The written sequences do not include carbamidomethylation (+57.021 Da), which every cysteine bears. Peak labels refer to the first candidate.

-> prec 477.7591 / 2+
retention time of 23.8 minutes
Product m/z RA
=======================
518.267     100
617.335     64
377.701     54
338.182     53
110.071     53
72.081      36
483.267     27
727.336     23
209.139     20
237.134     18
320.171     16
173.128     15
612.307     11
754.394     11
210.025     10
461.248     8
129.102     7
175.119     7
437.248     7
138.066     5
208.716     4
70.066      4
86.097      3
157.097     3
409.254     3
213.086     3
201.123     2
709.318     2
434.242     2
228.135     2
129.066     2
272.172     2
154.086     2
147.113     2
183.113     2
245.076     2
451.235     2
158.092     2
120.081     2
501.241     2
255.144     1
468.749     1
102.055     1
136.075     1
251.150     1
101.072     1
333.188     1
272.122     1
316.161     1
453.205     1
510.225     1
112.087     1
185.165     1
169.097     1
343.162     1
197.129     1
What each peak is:
175.119: y1
333.188: y3
461.248: y5
518.267: y6
617.335: y7
754.394: y8
377.701: y8++
434.242: y9++
201.123: b2
338.182: b3
437.248: b4
158.092: y1-NH3
316.161: y3-NH3
501.241: y6-NH3
183.113: b2-H2O
320.171: b3-H2O
173.128: a2
409.254: a4
468.749: precursor-H2O++
129.102: int VG-CO
157.097: int VG
209.139: int HV-CO
237.134: int HV
251.150: int LH
72.081: Imm-V
86.097: Imm-L/I
110.071: Imm-H
112.087: Imm-R-NH3
What it could be:
1. SLHVGGATGR 0.99
Elemental formula: C39H67N15O13
Calculated mass: 953.5043 Da
Precursor mass error: -0.7 ppm
Matched intensity: 81%
Protein match: Aspartyl/glutamyl-tRNA(Asn/Gln) amidotransferase subunit B (gatB, A0A9R0NT65)
Position in protein: 142-151
Organism: Amycolatopsis mediterranei
Measured neutral mass: 953.504 Da
Residues the ladder does not order: G6-A7, T8-G9
Likely also present: AGVDEPNPR (2+, m/z 477.73): b2 129.066, b3 228.135, y2 272.172, b4 343.162, y4 483.267, y5 612.307, y6 727.336

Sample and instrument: Source organism: Amycolatopsis mediterranei S699. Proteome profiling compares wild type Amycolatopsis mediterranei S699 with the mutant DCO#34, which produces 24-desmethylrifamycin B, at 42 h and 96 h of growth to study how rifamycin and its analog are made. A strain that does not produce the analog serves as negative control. Experimental condition: material: cells. Digest: trypsin. The experiment used Q Exactive as its mass spectrometer.